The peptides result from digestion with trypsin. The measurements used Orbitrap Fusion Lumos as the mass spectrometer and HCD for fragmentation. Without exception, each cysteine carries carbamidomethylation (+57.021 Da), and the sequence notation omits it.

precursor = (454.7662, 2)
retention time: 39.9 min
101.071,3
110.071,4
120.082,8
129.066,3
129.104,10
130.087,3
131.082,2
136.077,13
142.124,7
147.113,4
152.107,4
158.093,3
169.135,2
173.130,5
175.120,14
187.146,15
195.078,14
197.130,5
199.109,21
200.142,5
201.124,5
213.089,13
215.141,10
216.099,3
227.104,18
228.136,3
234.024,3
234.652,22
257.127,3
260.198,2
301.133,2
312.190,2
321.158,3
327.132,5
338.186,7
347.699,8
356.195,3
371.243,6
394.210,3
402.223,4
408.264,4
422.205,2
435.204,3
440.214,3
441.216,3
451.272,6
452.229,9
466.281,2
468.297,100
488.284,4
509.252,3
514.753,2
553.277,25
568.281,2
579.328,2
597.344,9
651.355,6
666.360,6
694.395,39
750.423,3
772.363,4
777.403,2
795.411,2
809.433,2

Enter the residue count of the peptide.
Residues: 8.

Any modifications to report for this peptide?
None to report.

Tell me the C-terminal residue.
R = arginine.

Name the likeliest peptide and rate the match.
LTPEPPVR
Conf.: 98%
Alternatives: n/a

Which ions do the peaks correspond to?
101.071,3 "unassigned"
110.071,4 "unassigned"
120.082,8 "unassigned"
129.066,3 "unassigned"
129.104,10 "unassigned"
130.087,3 "unassigned"
131.082,2 "unassigned"
136.077,13 "unassigned"
142.124,7 "unassigned"
147.113,4 "unassigned"
152.107,4 "unassigned"
158.093,3 "y1-NH3"
169.135,2 "unassigned"
173.130,5 "unassigned"
175.120,14 "y1"
187.146,15 "a2"
195.078,14 "unassigned"
197.130,5 "b2-H2O"
199.109,21 "int TP"
200.142,5 "unassigned"
201.124,5 "unassigned"
213.089,13 "unassigned"
215.141,10 "b2"
216.099,3 "unassigned"
227.104,18 "int PE"
228.136,3 "unassigned"
234.024,3 "unassigned"
234.652,22 "y4^2+"
257.127,3 "unassigned"
260.198,2 "unassigned"
301.133,2 "unassigned"
312.190,2 "unassigned"
321.158,3 "unassigned"
327.132,5 "unassigned"
338.186,7 "unassigned"
347.699,8 "y6^2+"
356.195,3 "unassigned"
371.243,6 "y3"
394.210,3 "unassigned"
402.223,4 "unassigned"
408.264,4 "unassigned"
422.205,2 "unassigned"
435.204,3 "unassigned"
440.214,3 "unassigned"
441.216,3 "unassigned"
451.272,6 "y4-NH3"
452.229,9 "unassigned"
466.281,2 "unassigned"
468.297,100 "y4"
488.284,4 "unassigned"
509.252,3 "unassigned"
514.753,2 "unassigned"
553.277,25 "unassigned"
568.281,2 "unassigned"
579.328,2 "y5-H2O"
597.344,9 "y5"
651.355,6 "unassigned"
666.360,6 "unassigned"
694.395,39 "y6"
750.423,3 "unassigned"
772.363,4 "unassigned"
777.403,2 "unassigned"
795.411,2 "unassigned"
809.433,2 "unassigned"

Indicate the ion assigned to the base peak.
That's y4 at m/z 468.297, in other words the last 4 residues (PPVR), charge 1+.